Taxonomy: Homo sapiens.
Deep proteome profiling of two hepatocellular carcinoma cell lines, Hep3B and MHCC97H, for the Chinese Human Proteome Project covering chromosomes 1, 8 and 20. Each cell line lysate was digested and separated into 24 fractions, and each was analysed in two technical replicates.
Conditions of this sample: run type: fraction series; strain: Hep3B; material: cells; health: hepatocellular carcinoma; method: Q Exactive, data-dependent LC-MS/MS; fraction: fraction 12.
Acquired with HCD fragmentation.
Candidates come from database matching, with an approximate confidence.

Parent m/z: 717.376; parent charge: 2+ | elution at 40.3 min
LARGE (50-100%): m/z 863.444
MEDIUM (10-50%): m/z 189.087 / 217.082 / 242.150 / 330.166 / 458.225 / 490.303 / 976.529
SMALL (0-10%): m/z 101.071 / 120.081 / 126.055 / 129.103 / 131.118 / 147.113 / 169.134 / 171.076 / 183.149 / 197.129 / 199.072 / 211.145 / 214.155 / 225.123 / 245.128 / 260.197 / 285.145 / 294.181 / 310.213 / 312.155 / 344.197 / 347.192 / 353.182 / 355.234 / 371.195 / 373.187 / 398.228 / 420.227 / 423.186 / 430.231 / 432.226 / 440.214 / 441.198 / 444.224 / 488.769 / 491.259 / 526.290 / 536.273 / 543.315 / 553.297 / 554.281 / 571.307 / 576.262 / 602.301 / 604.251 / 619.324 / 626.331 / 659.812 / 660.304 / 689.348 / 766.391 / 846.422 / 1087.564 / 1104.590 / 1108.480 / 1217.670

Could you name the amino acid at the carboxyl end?
Lysine, i.e. K.

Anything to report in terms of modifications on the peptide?
Yes. Mods: carbamidomethylation on C10.

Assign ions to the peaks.
101.071: immonium Q | 120.081: immonium F | 129.103: y1-H2O | 147.113: y1 | 183.149: internal LP-CO | 189.087: a2 | 199.072: b2-H2O | 211.145: internal LP | 214.155: internal LQ-CO | 217.082: b2 | 242.150: internal LQ | 245.128: internal PF | 260.197: y2 | 312.155: b3-H2O | 330.166: b3 | 353.182: internal ELQ-H2O | 355.234: internal LQL | 371.195: internal ELQ | 373.187: internal PFQ | 420.227: y3 | 430.231: a4 | 432.226: y7(2+) | 440.214: b4-H2O | 441.198: b4-NH3 | 444.224: internal PFQA | 458.225: b4 | 488.769: y8(2+) | 543.315: a5 | 553.297: b5-H2O | 554.281: b5-NH3 | 571.307: b5 | 602.301: y5-NH3 | 604.251: internal PFQAC(cam) | 619.324: y5 | 766.391: y6 | 846.422: y7-NH3 | 863.444: y7 | 976.529: y8 | 1087.564: y9-NH3 | 1104.590: y9 | 1217.670: y10

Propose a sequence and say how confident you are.
SELQLPFQAC(cam)LK
Probability correct: 99%

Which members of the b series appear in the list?
b2, b3, b4 and b5.

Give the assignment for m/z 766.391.
m/z 766.391 = y6; the last 6 residues (FQACLK), charge 1+.

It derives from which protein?
Pre-mRNA-processing-splicing factor 8 (PRPF8, Q6P2Q9), residues 1887 to 1898.